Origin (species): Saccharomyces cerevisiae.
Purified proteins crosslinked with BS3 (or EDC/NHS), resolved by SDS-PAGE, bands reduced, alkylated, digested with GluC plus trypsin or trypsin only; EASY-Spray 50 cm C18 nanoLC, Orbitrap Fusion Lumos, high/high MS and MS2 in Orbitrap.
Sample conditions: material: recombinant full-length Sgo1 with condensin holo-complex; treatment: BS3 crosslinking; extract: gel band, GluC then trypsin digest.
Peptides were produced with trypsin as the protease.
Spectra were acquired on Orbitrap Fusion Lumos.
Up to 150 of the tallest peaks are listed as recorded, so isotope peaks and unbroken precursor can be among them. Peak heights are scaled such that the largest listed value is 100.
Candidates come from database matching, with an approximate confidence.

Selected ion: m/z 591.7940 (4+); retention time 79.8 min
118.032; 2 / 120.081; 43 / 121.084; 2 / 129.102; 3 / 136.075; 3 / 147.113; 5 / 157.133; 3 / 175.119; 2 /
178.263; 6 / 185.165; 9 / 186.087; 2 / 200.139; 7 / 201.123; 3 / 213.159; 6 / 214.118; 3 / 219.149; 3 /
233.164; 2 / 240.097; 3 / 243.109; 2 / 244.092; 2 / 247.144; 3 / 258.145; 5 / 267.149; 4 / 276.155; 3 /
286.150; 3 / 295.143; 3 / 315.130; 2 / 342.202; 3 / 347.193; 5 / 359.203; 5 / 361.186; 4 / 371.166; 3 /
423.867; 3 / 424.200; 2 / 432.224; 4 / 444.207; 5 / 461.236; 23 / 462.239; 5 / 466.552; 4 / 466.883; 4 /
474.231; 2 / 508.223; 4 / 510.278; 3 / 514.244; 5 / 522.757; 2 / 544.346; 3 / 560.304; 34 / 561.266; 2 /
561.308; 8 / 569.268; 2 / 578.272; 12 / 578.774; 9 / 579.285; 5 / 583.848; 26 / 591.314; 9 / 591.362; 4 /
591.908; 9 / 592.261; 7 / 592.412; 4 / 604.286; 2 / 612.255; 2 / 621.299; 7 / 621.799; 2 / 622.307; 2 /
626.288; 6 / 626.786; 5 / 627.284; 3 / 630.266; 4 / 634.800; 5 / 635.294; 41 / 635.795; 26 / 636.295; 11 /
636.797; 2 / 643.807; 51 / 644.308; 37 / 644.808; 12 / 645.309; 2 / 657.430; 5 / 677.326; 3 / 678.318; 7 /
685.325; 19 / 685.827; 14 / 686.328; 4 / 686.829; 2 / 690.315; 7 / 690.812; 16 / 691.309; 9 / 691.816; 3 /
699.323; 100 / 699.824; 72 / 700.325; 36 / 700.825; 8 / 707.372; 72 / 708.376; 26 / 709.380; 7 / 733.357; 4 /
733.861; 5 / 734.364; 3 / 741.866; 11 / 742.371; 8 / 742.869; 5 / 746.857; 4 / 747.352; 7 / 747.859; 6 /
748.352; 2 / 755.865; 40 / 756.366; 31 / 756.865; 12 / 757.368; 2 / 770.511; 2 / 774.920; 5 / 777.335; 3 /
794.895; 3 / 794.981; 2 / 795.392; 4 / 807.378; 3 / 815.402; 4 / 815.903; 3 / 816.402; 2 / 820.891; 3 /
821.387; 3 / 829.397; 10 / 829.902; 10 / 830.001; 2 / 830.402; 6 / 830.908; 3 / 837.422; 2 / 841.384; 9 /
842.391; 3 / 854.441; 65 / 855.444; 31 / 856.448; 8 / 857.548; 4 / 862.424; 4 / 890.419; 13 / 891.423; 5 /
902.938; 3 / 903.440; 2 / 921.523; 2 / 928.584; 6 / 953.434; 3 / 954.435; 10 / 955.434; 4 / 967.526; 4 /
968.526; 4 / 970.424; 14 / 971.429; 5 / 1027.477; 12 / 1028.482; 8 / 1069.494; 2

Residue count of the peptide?
19 amino acid residues.

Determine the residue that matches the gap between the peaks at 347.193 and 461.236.
The distance between the peaks is 114.043, which fits the residue mass of asparagine (N), 114.043.

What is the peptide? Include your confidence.
ERPC[Carbamidomethyl]SFIHQNQLFFVNAEK 0.99

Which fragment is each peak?
699.323,b11²⁺
699.824,b11²⁺ iso1
707.372,y6
854.441,y7
120.081,imm. F
635.294,b10²⁺
755.865,b12²⁺
700.325,b11²⁺ iso2
560.304,y5
855.444,y7 iso1
756.366,b12²⁺ iso1
635.795,b10²⁺ iso1
708.376,y6 iso1
461.236,y4
690.812,b11-NH3²⁺
890.419,b7
1027.477,b8
578.272,b9²⁺
756.865,b12²⁺ iso2
636.295,b10²⁺ iso2
829.397,b13²⁺
829.902,b13²⁺ iso1
578.774,b9²⁺ iso1
691.309,b11-NH3²⁺ iso1
700.825,b11²⁺ iso3
856.448,y7 iso2
1028.482,b8 iso1
561.308,y5 iso1
747.352,b12-NH3²⁺
690.315,b11-H2O²⁺
709.380,y6 iso2
626.288,b10-H2O²⁺
830.402,b13²⁺ iso2
747.859,b12-NH3²⁺ iso1
514.244,b8²⁺
347.193,y3
462.239,y4 iso1
891.423,b7 iso1
147.113,y1
444.207,y4-NH3
258.145,y2-H2O
626.786,b10-H2O²⁺ iso1
466.552,b11³⁺
361.186,int. FVN
466.883,b11³⁺ iso1
267.149,int. FF-CO
746.857,b12-H2O²⁺
508.223,int. C[Carbamidomethyl]SFI
968.526,y8 iso1
432.224,int. FVNA
967.526,y8
862.424,a7
630.266,b5
627.284,b10-H2O²⁺ iso2
371.166,int. QNQ
276.155,y2
820.891,b13-NH3²⁺
129.102,y1-H2O
821.387,b13-NH3²⁺ iso1
286.150,b2
691.816,b11-NH3²⁺ iso2
423.867,b10³⁺
219.149,int. FV-CO
247.144,int. FV
830.908,b13²⁺ iso3
777.335,b6
295.143,int. FF
214.118,int. VN
902.938,b14²⁺
636.797,b10²⁺ iso3
121.084,imm. F iso1
612.255,b5-H2O
837.422,y7-NH3
424.200,b10³⁺ iso1
757.368,b12²⁺ iso3
903.440,b14²⁺ iso1
186.087,int. NA
315.130,int. NAE
569.268,b9-H2O²⁺
243.109,int. QN

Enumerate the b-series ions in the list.
b2, b5, b6, b7, b8, b9, b10, b11, b12, b13 and b14.

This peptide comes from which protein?
Coatomer subunit alpha (COP1, P53622), residues 326 to 344.